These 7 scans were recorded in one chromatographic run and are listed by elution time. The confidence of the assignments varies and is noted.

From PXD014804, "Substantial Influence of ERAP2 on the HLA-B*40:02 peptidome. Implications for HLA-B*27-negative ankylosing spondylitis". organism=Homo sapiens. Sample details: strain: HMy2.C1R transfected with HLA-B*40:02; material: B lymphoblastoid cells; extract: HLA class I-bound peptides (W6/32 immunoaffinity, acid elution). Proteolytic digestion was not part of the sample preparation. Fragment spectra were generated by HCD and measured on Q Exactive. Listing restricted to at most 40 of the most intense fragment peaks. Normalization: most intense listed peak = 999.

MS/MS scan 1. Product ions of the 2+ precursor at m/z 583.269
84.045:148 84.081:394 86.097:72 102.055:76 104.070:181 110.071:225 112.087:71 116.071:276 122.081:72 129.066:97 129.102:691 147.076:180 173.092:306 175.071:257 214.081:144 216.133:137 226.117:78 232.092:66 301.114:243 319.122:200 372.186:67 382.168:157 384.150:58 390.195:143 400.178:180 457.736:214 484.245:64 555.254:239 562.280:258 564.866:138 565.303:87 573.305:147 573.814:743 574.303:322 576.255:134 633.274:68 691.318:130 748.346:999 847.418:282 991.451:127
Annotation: -
Top hit: not identified

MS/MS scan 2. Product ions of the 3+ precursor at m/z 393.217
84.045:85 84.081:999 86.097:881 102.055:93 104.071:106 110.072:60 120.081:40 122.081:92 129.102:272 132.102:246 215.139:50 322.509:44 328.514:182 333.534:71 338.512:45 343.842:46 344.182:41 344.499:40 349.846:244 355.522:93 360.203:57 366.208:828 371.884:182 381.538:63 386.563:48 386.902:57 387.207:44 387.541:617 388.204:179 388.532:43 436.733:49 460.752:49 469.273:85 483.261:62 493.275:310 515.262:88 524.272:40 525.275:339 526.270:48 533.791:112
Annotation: -
Top hit: unassigned

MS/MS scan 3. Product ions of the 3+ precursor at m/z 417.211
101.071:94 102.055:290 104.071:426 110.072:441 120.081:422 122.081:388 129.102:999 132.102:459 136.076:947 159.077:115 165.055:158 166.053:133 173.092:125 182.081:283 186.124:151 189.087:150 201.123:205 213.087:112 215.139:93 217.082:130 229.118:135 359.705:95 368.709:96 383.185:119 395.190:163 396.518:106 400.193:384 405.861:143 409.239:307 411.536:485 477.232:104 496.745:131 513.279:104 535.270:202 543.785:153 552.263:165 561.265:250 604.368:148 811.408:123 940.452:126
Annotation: [(102.06, "E immonium"), (120.08, "F immonium"), (136.08, "Y immonium"), (182.08, "y1"), (411.54, "precursor-NH3+++"), (496.75, "y7++"), (552.26, "y8-H2O++"), (561.27, "y8++"), (811.41, "y6-H2O"), (940.45, "b7")]
Top hit: KEYERFSKY (95%)
Elemental formula: C58H84N14O17; Matched intensity: 33%; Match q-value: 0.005; Order not fixed by the main ion series: Y3-S7

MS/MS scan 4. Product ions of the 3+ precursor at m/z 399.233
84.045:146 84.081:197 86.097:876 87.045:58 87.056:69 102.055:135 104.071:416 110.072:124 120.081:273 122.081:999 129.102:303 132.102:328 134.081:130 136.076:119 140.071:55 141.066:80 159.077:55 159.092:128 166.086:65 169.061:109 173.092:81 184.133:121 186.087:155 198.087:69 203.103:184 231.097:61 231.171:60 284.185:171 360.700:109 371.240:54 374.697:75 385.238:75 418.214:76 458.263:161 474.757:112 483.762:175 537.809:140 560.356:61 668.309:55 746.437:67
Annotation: -
Top hit: unassigned

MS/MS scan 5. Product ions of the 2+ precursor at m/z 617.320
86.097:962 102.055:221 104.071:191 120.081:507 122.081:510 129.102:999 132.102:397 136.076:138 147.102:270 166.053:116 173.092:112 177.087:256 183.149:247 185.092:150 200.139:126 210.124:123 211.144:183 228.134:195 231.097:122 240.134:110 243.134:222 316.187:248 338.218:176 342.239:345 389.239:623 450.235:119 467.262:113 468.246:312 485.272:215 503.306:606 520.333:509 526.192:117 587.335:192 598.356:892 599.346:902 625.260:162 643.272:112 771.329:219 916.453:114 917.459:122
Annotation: -
Top hit: unknown

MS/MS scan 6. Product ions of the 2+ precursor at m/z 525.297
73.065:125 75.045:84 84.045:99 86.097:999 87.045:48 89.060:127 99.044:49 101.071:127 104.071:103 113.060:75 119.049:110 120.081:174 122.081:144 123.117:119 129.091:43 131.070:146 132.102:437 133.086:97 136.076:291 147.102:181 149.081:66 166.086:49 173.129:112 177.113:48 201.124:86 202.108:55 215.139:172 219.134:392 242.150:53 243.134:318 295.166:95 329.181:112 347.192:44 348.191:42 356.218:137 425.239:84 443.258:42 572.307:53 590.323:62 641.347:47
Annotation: [(84.05, "E-H2O immonium"), (86.10, "L/I immonium"), (101.07, "Q immonium"), (120.08, "F immonium"), (132.10, "y1"), (201.12, "y2-H2O"), (215.14, "a2"), (219.13, "y2"), (242.15, "int LQ"), (243.13, "b2"), (329.18, "y3-H2O"), (347.19, "y3"), (348.19, "int LFS"), (356.22, "b3"), (572.31, "b5-H2O"), (590.32, "b5")]
Top hit: LELFSLQSL (95%)
Elemental formula: C49H80N10O15; Matched intensity: 59%; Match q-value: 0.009; Order not fixed by the main ion series: L1-E2, F4-S5

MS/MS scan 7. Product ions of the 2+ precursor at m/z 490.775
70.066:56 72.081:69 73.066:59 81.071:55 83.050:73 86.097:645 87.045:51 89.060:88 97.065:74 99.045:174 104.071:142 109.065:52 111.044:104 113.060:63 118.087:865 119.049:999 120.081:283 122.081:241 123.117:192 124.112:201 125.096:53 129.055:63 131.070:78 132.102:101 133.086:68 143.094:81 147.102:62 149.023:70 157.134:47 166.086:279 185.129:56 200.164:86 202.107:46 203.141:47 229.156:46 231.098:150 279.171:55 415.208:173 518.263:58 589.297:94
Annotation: [(86.10, "L/I immonium"), (120.08, "F immonium"), (166.09, "y1"), (279.17, "y2"), (518.26, "b5")]
Top hit: FEGAIIALF (60%); else something unlisted (40%)